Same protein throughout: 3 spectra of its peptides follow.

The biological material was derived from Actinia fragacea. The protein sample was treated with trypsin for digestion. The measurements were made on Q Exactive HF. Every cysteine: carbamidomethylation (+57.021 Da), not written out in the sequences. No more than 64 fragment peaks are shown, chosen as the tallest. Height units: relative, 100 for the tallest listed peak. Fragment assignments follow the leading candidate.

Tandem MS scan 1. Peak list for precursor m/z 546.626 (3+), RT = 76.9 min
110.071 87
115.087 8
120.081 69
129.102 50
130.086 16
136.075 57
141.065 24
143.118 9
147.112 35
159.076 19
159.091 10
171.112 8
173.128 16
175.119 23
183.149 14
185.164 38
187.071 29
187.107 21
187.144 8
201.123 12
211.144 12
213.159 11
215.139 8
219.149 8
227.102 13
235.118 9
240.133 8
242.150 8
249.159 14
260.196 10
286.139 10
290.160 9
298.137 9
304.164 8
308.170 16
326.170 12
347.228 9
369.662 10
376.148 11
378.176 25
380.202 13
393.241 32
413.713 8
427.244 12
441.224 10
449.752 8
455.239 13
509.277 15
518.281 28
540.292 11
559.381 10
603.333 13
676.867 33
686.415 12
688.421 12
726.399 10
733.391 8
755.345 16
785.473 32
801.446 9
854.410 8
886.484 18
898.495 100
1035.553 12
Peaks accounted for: y1 +R = 175.12; y6 = 686.42; y7 +D = 801.45; y8 +P = 898.50; y8(2+) = 449.75; y9 +H = 1035.55; y9(2+) = 518.28; y11(2+) +GI = 603.33; y12(2+) +F = 676.87; y13(2+) +V = 726.40; b2 +AD = 187.07; b3 +V = 286.14; y9-18(2+) = 509.28; a2 = 159.08; int(VFG) = 304.16; int(GIH) = 308.17; int(FGIH) = 455.24; imm. H = 110.07; imm. F = 120.08
Sequence: ADVFGIHPDELIVGR - 0.99
Probable co-eluting peptide: KNHPYDVPEVISLK [z=3] - y1 = 147.11; y2 = 260.20; y3 = 347.23; b3 = 380.20; y5 = 559.38; y6 = 688.42; b6 = 755.35; y7 = 785.47; b7 = 854.41

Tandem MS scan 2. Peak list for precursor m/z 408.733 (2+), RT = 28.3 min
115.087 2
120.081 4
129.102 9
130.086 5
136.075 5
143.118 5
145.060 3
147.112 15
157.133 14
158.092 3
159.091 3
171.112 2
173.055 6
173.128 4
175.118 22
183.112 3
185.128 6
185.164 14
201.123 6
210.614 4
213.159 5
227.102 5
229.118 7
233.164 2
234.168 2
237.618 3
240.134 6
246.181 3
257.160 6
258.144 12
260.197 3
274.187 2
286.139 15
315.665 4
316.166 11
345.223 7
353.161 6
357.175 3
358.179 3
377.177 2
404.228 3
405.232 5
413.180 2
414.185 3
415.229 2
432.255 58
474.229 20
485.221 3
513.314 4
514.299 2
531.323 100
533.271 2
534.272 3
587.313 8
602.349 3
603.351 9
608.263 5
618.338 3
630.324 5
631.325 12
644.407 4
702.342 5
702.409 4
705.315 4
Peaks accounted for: y1 +R = 175.12; y2 +V = 274.19; y3 +A = 345.22; y4 +S = 432.26; y5 +V = 531.32; y6 +I = 644.41; b2 +DG = 173.06; b3 +I = 286.14; y1-17 = 158.09; y2-17 = 257.16; y4-17 = 415.23; y5-18 = 513.31; y5-17 = 514.30; a2 = 145.06; a3 = 258.14; int(GI-28) = 143.12; int(GI) = 171.11; int(IV-28) = 185.16; int(IV) = 213.16
Sequence: DGIVSAVR - 0.99

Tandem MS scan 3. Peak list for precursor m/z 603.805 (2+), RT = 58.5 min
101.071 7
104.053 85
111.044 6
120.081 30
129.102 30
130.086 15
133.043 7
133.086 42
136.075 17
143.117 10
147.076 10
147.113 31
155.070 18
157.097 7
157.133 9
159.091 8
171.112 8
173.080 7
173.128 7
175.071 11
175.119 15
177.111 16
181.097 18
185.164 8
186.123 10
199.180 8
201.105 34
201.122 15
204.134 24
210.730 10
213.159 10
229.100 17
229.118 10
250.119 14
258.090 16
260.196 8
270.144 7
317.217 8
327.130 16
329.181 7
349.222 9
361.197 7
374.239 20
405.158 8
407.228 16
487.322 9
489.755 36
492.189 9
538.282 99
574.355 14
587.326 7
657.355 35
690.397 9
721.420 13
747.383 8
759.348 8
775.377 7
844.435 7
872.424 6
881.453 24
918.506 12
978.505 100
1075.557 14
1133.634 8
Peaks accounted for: y1 +K = 147.11; y2 +G = 204.13; y3 +L = 317.22; y4 +G = 374.24; y5 +L = 487.32; y6 +S = 574.36; y7 +F = 721.42; y8 +C = 881.45; y9 +P = 978.51; y9(2+) = 489.76; y10 +P = 1075.56; y10(2+) = 538.28; b2 +MP = 229.10; y1-18 = 129.10; y1-17 = 130.09; y2-18 = 186.12; a2 = 201.11; int(LG-28) = 143.12; int(LG) = 171.11; int(SL-28) = 173.13; int(SL) = 201.12; int(PC) = 258.09; int(PCF) = 405.16; int(PCFS) = 492.19; imm. M = 104.05; imm. F = 120.08; imm. C(cam) = 133.04
Sequence: MPPCFSLGLGK - 0.99

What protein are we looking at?
Uncharacterized protein LOC116307851 (LOC116307851, A0A6P8J899, Actinia tenebrosa).

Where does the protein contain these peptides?
DGIVSAVR (41-48), ADVFGIHPDELIVGR (465-479), MPPCFSLGLGK (480-490).

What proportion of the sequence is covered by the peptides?
3%, that is 34 of 1224 residues.